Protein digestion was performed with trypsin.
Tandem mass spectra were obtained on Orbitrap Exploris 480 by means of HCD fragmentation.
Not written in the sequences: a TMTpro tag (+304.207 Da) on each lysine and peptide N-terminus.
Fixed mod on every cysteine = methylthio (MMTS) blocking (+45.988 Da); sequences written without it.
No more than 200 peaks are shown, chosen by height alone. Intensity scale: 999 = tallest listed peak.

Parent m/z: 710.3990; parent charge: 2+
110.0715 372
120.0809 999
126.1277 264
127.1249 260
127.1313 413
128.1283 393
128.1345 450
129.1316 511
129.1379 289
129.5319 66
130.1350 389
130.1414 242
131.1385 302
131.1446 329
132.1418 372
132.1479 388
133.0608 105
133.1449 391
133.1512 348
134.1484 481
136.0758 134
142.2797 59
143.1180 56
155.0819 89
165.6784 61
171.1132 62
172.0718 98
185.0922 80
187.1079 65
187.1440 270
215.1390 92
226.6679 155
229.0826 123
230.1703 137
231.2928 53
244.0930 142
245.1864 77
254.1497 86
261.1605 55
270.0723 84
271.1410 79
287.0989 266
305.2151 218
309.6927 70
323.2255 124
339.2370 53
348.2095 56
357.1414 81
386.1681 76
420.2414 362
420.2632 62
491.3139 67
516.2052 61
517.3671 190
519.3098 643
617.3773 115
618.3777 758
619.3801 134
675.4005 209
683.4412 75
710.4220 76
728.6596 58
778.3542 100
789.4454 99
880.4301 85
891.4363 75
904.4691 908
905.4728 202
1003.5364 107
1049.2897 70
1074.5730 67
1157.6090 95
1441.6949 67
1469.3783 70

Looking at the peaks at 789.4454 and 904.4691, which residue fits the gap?
The gap equals 115.0237 and corresponds to aspartate (D), which has a residue mass of 115.0269.

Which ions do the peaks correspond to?
245.1864 = y2, 420.2414 = b1, 519.3098 = b2, 618.3777 = b3, 675.4005 = b4, 789.4454 = b5, 904.4691 = b6, 1003.5364 = b7, 1074.5730 = b8, 1157.6090 = b9-H2O, 491.3139 = a2, 271.1410 = internal VGN, 287.0989 = internal GND, 386.1681 = internal VGND, 305.2151 = whole tag, 126.1277 = reporter ion, 127.1249 = reporter ion, 127.1313 = reporter ion, 128.1283 = reporter ion, 128.1345 = reporter ion, 129.1316 = reporter ion, 129.1379 = reporter ion, 130.1350 = reporter ion, 130.1414 = reporter ion, 131.1385 = reporter ion, 131.1446 = reporter ion, 132.1418 = reporter ion, 132.1479 = reporter ion, 133.1449 = reporter ion, 133.1512 = reporter ion, 134.1484 = reporter ion, 619.3801 = b3 13C, 905.4728 = b6 13C

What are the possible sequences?
#1 DVVGNDVATIL, probability 0.99

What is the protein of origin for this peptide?
Actin-binding protein WASF2 (WASF2, Q9Y6W5), residues 463 to 473.

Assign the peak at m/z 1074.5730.
The peak at m/z 1074.5730 is the ion b8, which here means the first 8 residues (DVVGNDVA), charge 1+.

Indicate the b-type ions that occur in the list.
b1, b2, b3, b4, b5, b6, b7 and b8.